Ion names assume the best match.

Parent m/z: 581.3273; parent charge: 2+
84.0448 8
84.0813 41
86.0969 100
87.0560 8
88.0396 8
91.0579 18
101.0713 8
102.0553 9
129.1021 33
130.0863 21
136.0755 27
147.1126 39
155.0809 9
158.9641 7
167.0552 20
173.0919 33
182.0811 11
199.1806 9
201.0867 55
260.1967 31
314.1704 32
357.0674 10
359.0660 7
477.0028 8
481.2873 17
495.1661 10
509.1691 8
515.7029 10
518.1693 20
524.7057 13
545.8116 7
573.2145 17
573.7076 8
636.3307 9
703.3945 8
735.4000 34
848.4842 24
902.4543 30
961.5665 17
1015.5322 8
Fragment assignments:
- 147.1126: y1 +K
- 260.1967: y2 +L
- 636.3307: y5 +QPE[+21.9819]
- 735.4000: y6 +V
- 848.4842: y7 +I
- 961.5665: y8 +L
- 481.2873: y8++
- 545.8116: y9++ +E
- 201.0867: b2 +AE
- 314.1704: b3 +L
- 902.4543: b8
- 1015.5322: b9 +L
- 129.1021: y1-H2O
- 130.0863: y1-NH3
- 173.0919: a2
- 84.0448: imm(E-H2O)
- 84.0813: imm(K-NH3)
- 86.0969: imm(L/I)
- 101.0713: imm(Q)
- 102.0553: imm(E)
Best hit: AELIVQPELK with a sodium ion in place of a proton (+21.982 Da) (unlocalised)
Est. probability: 90%

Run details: Protease: trypsin. MS/MS on Q Exactive, fragmentation by HCD.